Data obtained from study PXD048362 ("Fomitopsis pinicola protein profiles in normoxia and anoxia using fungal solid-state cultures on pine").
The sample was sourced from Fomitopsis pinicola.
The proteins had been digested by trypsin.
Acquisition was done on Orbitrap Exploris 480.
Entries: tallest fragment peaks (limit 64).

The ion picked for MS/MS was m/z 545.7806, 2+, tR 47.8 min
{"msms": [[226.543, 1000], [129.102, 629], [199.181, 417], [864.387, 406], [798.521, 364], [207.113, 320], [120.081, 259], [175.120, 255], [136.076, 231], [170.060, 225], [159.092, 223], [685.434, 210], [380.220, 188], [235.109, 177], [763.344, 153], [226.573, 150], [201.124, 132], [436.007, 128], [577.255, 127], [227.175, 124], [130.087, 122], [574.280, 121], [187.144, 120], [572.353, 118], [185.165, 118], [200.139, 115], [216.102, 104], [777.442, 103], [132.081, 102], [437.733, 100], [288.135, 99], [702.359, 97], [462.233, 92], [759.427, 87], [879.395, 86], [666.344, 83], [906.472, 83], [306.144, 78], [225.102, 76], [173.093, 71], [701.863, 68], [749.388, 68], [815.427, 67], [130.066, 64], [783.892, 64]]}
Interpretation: LITWDASER
Certainty: confident
Mods: none
Formula: C48H75N13O16
Precursor error: +1.1 ppm
Matched intensity: 22%
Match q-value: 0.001
Labelled peaks:
y_1 175.120
y_4 462.233
y_5 577.255
y_6 763.344
y_7 864.387
b_2 227.175
a_2 199.181
immonium W 159.092